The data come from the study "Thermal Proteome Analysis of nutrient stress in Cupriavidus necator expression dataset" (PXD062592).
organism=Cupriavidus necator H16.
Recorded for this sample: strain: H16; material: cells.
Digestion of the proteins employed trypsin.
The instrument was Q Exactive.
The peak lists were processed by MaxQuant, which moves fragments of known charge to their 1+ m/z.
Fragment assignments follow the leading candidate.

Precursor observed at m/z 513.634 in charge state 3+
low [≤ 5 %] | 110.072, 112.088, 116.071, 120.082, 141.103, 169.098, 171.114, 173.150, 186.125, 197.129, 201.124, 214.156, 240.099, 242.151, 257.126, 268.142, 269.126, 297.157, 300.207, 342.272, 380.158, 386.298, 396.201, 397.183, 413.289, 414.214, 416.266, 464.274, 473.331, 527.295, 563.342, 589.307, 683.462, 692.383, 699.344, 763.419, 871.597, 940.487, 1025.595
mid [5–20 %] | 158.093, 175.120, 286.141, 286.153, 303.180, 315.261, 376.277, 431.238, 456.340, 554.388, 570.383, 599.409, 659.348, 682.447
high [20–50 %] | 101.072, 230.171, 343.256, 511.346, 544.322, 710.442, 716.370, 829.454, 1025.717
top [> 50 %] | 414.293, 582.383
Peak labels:
m/z 175.120: y1
m/z 303.180: y2
m/z 431.238: y3
m/z 544.322: y4
m/z 659.348: y5
m/z 716.370: y6
m/z 829.454: y7
m/z 343.256: b1
m/z 414.293: b2
m/z 511.346: b3
m/z 582.383: b4
m/z 710.442: b5
m/z 158.093: y1-NH3
m/z 286.153: y2-NH3
m/z 414.214: y3-NH3
m/z 527.295: y4-NH3
m/z 699.344: y6-NH3
m/z 940.487: y8-NH3
m/z 315.261: a1
m/z 386.298: a2
m/z 554.388: a4
m/z 682.447: a5
m/z 141.103: internal AP-CO
m/z 169.098: internal AP
m/z 171.114: internal LG
m/z 214.156: internal QL-CO
m/z 242.151: internal QL
m/z 257.126: internal QQ
m/z 286.141: internal LGD
m/z 297.157: internal PAQ
m/z 101.072: imm. Q
m/z 112.088: imm. R-NH3
m/z 230.171: cleaved tag
Putative IDs:
1) (+229.16)-IAPAQLGDIQQR (prob. 99%)
Modifications: a TMT 6/10/11-plex tag on the N-terminus
Calculated mass: 1537.8779 Da
Explained intensity: 78%
Bond coverage: 11 of 11
Protein match: Poly(3-hydroxyalkanoate) polymerase subunit PhaC (phaC, P23608)
Residues: 63-74
Protein's organism: Cupriavidus necator
Stretches of unproven order: none